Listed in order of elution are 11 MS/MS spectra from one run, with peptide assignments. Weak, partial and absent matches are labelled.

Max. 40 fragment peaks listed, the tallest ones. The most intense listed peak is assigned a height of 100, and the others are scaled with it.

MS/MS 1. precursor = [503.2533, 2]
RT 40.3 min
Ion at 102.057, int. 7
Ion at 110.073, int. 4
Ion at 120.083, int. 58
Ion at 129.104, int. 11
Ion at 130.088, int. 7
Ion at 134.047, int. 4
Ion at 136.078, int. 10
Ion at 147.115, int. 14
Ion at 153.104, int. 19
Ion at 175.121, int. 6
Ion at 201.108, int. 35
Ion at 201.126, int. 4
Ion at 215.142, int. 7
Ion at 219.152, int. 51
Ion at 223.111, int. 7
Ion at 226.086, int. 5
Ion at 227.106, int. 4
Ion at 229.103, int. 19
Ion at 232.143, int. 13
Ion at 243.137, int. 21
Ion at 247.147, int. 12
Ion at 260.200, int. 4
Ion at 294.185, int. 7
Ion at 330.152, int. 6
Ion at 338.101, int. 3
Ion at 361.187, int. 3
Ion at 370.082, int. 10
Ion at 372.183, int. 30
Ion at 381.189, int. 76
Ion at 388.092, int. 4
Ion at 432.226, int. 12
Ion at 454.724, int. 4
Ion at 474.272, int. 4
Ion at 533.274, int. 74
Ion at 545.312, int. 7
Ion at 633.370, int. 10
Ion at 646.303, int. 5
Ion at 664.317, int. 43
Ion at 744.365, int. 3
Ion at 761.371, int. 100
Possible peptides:
  ENEPEIFK (prob. 90%)
Share of listed intensity explained: 15%; Cleavages seen: 3 of 7; Measured neutral mass: 1004.492 Da
Assigned peaks:
  147.115 y1
  294.185 y2
  633.370 y5
  130.088 y1-NH3
  226.086 b2-H2O
  102.057 a1
  120.083 immonium F

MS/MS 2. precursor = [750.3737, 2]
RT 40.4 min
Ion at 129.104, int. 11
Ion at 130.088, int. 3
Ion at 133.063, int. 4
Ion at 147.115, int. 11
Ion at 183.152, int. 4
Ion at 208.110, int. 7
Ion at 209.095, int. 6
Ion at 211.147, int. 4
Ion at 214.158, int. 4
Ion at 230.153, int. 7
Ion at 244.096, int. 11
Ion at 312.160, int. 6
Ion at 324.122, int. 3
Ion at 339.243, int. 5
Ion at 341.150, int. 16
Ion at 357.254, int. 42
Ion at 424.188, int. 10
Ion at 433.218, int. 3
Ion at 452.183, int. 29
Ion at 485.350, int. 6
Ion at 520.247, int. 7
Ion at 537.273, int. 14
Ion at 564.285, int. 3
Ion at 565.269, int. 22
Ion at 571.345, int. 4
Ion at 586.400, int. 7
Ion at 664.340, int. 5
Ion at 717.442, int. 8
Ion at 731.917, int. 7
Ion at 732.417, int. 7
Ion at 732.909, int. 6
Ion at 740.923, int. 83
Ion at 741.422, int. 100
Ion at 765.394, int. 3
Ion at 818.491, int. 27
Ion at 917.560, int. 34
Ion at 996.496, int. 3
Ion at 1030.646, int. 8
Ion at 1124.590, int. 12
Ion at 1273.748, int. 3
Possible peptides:
  QLMM[Oxidation]AEQQTLYK (prob. 50%)
  QLM[Oxidation]MAEQQTLYK (prob. 5%)
The fragments leave the site open.
Measured neutral mass: 1498.733 Da
Assigned peaks (first sequence):
  147.115 y1
  564.285 y9++
  130.088 y1-NH3
  214.158 a2

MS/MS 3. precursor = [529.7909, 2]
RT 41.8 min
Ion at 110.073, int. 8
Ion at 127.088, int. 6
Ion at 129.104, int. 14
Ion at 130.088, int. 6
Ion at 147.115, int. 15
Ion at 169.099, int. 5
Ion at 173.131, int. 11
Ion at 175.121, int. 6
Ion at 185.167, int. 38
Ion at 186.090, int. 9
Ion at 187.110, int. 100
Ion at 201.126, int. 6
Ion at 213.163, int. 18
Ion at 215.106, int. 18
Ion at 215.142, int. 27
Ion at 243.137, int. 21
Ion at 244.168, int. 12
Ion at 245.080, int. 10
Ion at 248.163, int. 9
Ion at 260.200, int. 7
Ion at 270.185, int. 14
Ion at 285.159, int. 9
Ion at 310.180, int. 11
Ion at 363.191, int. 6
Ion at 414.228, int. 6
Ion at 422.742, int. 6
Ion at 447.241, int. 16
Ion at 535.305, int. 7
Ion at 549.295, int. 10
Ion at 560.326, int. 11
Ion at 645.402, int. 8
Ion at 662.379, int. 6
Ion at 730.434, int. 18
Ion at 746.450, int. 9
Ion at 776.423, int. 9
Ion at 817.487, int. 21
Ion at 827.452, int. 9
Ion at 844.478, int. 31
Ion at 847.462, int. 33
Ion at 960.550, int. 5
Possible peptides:
  DVNGLLHYK (prob. 99%)
Share of listed intensity explained: 47%; Cleavages seen: 6 of 8; Measured neutral mass: 1057.567 Da
Assigned peaks:
  147.115 y1
  310.180 y2
  447.241 y3
  560.326 y4
  730.434 y6
  844.478 y7
  422.742 y7++
  215.106 b2
  129.104 y1-H2O
  130.088 y1-NH3
  827.452 y7-NH3
  414.228 y7-NH3++
  187.110 a2
  285.159 internal-NGL
  110.073 immonium H
Looks chimeric with: VLANLSVDTK, 2+, precursor 530.31. Ions: b2 213.163, y2 248.163, y3 363.191, y5 549.295, y6 662.379, y7 776.423, y8 847.462, y9 960.550

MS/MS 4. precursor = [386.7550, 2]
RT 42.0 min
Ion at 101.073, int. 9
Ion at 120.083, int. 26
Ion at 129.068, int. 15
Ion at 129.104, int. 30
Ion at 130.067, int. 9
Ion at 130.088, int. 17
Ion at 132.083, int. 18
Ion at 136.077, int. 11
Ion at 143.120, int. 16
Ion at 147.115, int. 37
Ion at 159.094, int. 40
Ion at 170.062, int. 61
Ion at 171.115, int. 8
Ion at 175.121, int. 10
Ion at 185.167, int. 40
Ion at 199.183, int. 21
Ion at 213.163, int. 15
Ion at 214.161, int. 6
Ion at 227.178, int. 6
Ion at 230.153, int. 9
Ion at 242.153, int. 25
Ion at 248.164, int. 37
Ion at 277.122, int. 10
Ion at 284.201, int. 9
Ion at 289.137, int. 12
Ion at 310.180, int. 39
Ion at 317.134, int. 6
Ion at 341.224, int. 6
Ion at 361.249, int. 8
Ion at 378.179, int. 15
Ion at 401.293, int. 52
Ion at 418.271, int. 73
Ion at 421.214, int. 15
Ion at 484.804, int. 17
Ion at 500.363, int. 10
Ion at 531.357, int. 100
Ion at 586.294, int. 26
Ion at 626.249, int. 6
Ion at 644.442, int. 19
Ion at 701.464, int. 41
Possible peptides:
  AGIIGLTK (prob. 99%)
Share of listed intensity explained: 52%; Cleavages seen: 7 of 7; Measured neutral mass: 771.495 Da
Assigned peaks:
  147.115 y1
  248.164 y2
  361.249 y3
  418.271 y4
  531.357 y5
  644.442 y6
  701.464 y7
  129.068 b2
  242.153 b3
  129.104 y1-H2O
  130.088 y1-NH3
  230.153 y2-H2O
  101.073 a2
  143.120 internal-GI-CO
  171.115 internal-GI
  199.183 internal-II-CO
  227.178 internal-II
  284.201 internal-GII
  341.224 internal-GIIG

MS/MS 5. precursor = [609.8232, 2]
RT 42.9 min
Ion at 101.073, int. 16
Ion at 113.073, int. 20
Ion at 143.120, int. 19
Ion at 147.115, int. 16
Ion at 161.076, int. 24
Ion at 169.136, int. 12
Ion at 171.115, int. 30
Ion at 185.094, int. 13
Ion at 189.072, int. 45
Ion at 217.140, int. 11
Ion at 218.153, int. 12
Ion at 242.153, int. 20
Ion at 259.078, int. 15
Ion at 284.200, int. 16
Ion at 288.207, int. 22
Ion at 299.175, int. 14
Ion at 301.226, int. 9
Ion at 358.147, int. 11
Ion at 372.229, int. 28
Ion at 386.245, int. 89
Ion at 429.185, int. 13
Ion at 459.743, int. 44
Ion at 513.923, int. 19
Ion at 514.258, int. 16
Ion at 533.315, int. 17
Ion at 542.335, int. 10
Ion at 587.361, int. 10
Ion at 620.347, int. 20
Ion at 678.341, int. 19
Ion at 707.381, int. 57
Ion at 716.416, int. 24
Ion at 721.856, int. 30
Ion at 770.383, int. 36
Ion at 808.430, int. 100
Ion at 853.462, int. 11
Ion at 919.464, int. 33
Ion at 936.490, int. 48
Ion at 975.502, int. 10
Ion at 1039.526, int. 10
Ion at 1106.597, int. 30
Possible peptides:
  EM[Oxidation]VAMVGLPQK (prob. 85%)
Share of listed intensity explained: 9%; Cleavages seen: 3 of 10; Measured neutral mass: 1217.632 Da
Assigned peaks:
  147.115 y1
  372.229 y3
  542.335 y5
  259.078 b2-H2O
  358.147 b3-H2O
  429.185 b4-H2O

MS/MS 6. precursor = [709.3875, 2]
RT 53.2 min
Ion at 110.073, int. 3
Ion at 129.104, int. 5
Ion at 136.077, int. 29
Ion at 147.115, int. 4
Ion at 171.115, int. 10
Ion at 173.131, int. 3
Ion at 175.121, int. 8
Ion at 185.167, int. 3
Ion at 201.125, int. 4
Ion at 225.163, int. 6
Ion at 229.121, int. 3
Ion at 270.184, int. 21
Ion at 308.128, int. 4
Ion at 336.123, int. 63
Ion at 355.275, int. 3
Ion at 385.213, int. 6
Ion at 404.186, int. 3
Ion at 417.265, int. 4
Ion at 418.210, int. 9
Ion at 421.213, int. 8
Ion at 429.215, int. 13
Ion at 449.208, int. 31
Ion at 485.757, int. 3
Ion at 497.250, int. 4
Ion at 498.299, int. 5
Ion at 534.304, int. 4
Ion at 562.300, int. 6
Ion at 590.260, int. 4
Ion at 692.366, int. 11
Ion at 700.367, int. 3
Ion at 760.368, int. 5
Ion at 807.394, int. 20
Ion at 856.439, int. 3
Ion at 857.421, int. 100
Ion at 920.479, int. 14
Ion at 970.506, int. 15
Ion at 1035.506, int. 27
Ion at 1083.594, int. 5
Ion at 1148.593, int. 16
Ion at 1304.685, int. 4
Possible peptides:
  IGVLDIDSTELSR (prob. 90%)
  IGVLDIDSTEISR (prob. 10%)
Mass alone cannot separate the I and L versions.
Share of listed intensity explained: 29%; Cleavages seen: 8 of 12; Measured neutral mass: 1416.760 Da
Assigned peaks (first sequence):
  175.121 y1
  692.366 y6
  807.394 y7
  920.479 y8
  1035.506 y9
  1148.593 y10
  1304.685 y12
  171.115 b2
  270.184 b3
  498.299 b5
  385.213 internal-GVLD

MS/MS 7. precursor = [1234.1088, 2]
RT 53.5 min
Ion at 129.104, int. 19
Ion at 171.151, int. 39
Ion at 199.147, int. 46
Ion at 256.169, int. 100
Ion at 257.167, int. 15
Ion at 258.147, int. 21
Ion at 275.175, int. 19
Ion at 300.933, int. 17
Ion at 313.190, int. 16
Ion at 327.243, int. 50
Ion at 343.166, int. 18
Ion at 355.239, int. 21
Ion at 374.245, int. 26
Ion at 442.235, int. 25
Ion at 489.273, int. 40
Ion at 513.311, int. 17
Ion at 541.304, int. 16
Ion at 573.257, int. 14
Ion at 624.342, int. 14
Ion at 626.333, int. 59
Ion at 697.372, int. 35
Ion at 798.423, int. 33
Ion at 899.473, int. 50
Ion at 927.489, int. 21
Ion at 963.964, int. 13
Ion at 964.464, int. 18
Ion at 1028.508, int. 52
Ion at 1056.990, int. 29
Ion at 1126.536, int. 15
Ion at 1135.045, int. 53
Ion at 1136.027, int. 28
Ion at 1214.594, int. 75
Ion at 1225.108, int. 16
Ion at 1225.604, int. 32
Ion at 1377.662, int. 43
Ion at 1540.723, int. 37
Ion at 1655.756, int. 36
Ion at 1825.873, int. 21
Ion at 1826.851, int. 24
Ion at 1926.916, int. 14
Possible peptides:
  VVGVGETGLDYYWETTAHDVQK (prob. 99%)
Share of listed intensity explained: 89%; Cleavages seen: 17 of 21; Measured neutral mass: 2466.203 Da
Assigned peaks:
  275.175 y2
  374.245 y3
  489.273 y4
  626.333 y5
  697.372 y6
  798.423 y7
  899.473 y8
  1028.508 y9
  1214.594 y10
  1377.662 y11
  1540.723 y12
  1655.756 y13
  1825.873 y15
  1926.916 y16
  963.964 y16++
  1056.990 y18++
  1135.045 y20++
  199.147 b2
  256.169 b3
  355.239 b4
  541.304 b6
  927.489 b10
  129.104 y1-H2O
  258.147 y2-NH3
  624.342 b7-H2O
  171.151 a2
  327.243 a4
  513.311 a6
  1225.108 p-H2O++
  1225.604 p-NH3++
  313.190 internal-VGVG
  343.166 internal-DVQ
  964.464 y16++ isotope

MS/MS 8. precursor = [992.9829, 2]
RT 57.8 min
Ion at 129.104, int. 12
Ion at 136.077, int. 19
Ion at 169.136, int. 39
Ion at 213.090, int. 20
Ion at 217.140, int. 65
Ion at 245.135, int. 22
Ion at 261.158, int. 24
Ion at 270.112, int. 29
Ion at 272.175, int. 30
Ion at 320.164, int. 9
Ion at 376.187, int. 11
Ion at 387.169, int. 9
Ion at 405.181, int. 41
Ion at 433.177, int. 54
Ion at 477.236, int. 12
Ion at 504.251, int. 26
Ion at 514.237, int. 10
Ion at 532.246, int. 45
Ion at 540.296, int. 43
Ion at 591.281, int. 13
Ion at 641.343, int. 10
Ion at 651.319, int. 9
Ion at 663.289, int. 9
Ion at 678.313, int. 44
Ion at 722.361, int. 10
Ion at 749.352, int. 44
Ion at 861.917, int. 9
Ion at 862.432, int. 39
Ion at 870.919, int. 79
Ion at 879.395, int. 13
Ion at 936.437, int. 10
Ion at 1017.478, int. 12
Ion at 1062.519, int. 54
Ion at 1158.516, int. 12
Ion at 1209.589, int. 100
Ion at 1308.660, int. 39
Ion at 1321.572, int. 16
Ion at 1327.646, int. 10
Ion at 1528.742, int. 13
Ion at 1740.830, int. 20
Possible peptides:
  IMPDGYVFAELASNTDNK (prob. 99%)
Share of listed intensity explained: 73%; Cleavages seen: 14 of 17; Measured neutral mass: 1983.951 Da
Assigned peaks:
  261.158 y2
  376.187 y3
  477.236 y4
  591.281 y5
  678.313 y6
  749.352 y7
  862.432 y8
  1062.519 y10
  1209.589 y11
  1308.660 y12
  1528.742 y14
  1740.830 y16
  870.919 y16++
  936.437 y17++
  245.135 b2
  514.237 b5
  129.104 y1-H2O
  861.917 y16-H2O++
  217.140 a2
  213.090 internal-PD
  270.112 internal-PDG
  320.164 internal-GYV
  433.177 internal-PDGY
  532.246 internal-PDGYV
  136.077 immonium Y

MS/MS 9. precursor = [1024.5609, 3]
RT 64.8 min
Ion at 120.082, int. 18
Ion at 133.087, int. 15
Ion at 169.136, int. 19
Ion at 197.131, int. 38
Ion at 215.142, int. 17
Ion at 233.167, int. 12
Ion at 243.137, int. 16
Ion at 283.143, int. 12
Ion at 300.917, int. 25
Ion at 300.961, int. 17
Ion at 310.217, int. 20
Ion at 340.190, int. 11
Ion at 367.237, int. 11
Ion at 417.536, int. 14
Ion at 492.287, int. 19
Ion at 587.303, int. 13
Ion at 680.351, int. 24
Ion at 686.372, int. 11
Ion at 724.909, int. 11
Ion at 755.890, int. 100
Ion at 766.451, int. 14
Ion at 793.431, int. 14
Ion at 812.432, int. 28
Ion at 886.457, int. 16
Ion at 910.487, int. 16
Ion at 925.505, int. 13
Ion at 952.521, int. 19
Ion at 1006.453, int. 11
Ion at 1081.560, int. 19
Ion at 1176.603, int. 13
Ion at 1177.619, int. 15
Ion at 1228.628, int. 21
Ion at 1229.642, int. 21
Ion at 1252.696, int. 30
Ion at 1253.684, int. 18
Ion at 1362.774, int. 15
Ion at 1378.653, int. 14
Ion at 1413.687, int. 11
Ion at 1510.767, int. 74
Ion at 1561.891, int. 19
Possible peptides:
  EKTSTPELPVGLPVLPGQFEADYTLLTR (prob. 90%)
Share of listed intensity explained: 64%; Cleavages seen: 8 of 27; Measured neutral mass: 3070.661 Da
Assigned peaks:
  766.451 y6
  952.521 y8
  1081.560 y9
  1228.628 y10
  1510.767 y13
  755.890 y13++
  812.432 y14++
  910.487 y16++
  886.457 b8
  1252.696 b12
  724.909 b14++
  1561.891 b15
  169.136 internal-PV-CO
  197.131 internal-PV
  215.142 internal-TL
  243.137 internal-EL
  283.143 internal-PGQ
  310.217 internal-LPV
  340.190 internal-PEL
  367.237 internal-LPVG
  120.082 immonium F

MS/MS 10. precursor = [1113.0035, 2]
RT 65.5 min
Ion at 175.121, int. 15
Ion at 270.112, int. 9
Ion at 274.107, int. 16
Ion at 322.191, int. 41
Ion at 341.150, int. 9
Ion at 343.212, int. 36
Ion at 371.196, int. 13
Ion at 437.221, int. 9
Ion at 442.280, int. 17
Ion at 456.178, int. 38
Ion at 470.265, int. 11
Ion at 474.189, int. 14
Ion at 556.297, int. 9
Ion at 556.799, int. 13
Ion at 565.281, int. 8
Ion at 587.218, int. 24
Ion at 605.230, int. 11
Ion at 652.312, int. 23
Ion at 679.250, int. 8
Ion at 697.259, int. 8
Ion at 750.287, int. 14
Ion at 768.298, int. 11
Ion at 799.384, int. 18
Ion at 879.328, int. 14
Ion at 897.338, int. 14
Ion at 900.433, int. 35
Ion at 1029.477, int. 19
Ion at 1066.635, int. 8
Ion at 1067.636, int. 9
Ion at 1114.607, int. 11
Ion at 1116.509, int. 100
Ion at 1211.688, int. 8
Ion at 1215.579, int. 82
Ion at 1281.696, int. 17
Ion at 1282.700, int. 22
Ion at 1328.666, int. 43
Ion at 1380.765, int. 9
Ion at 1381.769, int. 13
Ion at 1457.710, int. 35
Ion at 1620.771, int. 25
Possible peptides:
  EASADMYEIVSETFSQDFR (prob. 99%)
Share of listed intensity explained: 75%; Cleavages seen: 14 of 18; Measured neutral mass: 2223.992 Da
Assigned peaks:
  175.121 y1
  322.191 y2
  437.221 y3
  565.281 y4
  652.312 y5
  799.384 y6
  900.433 y7
  1029.477 y8
  1116.509 y9
  1215.579 y10
  1328.666 y11
  1457.710 y12
  1620.771 y13
  474.189 b5
  605.230 b6
  768.298 b7
  897.338 b8
  270.112 b3-H2O
  341.150 b4-H2O
  456.178 b5-H2O
  587.218 b6-H2O
  750.287 b7-H2O
  879.328 b8-H2O
  274.107 internal-SAD

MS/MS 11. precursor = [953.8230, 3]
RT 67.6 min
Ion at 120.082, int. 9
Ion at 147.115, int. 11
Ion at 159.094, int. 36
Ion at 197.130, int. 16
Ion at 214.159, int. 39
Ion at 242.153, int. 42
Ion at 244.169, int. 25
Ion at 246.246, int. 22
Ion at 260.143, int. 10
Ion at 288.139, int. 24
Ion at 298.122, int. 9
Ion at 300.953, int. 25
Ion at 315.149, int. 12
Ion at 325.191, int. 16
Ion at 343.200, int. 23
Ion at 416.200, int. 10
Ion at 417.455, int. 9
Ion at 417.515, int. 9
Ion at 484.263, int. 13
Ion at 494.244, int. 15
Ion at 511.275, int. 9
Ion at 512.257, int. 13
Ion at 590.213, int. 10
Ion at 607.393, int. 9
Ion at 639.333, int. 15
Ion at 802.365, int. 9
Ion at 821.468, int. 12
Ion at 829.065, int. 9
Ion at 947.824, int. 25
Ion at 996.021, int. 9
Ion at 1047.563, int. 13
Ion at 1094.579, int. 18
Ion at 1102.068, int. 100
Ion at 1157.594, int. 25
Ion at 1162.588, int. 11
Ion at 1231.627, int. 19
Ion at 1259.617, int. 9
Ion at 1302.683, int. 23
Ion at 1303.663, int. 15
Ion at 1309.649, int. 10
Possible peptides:
  QLTWQPDFDDVLVAHSADDVLSFIK (prob. 90%)
Share of listed intensity explained: 72%; Cleavages seen: 10 of 24; Measured neutral mass: 2858.447 Da
Assigned peaks:
  147.115 y1
  607.393 y5
  821.468 y7
  1094.579 y10
  1231.627 y11
  1302.683 y12
  996.021 y18++
  1102.068 y20++
  1309.649 y23++
  242.153 b2
  343.200 b3
  1157.594 y21-NH3++
  325.191 b3-H2O
  511.275 b4-H2O
  512.257 b4-NH3
  639.333 b5-H2O
  214.159 a2
  947.824 p-H2O+++
  260.143 internal-TW-CO
  288.139 internal-TW
  315.149 internal-WQ
  416.200 internal-TWQ
  590.213 internal-PDFDD
  120.082 immonium F
  159.094 immonium W

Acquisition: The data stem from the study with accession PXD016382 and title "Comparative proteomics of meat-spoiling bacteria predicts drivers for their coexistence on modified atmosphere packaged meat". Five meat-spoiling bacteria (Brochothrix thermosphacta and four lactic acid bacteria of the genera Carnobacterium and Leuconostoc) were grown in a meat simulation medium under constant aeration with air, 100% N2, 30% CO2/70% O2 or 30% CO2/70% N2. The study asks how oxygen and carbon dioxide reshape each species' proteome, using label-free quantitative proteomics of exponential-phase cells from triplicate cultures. Conditions of this sample: material: bacterial cells; medium: meat simulation medium; time: exponential growth phase. Proteins were proteolysed with trypsin. Fragmentation was carried out by HCD, with Q Exactive HF-X as the instrument.